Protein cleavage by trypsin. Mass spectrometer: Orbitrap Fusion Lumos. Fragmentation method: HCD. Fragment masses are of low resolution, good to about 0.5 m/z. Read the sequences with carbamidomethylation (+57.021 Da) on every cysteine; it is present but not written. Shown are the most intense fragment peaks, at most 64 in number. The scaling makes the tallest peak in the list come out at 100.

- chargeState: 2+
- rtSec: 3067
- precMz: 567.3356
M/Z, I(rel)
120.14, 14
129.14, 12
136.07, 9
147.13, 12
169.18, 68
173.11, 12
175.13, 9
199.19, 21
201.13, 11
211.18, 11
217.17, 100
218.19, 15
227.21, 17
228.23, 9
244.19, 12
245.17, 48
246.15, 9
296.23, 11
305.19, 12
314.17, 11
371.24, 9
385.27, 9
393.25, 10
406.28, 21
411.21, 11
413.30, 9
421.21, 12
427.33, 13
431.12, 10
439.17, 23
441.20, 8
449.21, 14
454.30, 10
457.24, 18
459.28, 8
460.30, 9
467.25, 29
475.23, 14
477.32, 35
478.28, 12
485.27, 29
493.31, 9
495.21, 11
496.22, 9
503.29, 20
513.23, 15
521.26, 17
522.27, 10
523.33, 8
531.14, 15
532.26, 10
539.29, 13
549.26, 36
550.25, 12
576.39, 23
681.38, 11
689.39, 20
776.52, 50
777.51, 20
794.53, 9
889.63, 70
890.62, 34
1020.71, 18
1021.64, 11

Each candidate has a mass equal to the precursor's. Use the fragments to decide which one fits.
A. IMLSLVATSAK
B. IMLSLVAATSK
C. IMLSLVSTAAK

The answer is A.

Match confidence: confident, 99%
Explained peaks: 129.14 y1-H2O | 147.13 y1 | 201.13 y2-NH3 | 217.17 a2 | 218.19 y2 | 227.21 b2-H2O | 245.17 b2 | 305.19 y3 | 406.28 y4 | 427.33 b4-H2O | 459.28 y5-H2O | 460.30 y5-NH3 | 477.32 y5 | 478.28 y5 M+1 | 576.39 y6 | 689.39 y7 | 776.52 y8 | 777.51 y8 M+1 | 889.63 y9 | 890.62 y9 M+1 | 1020.71 y10 | 1021.64 y10 M+1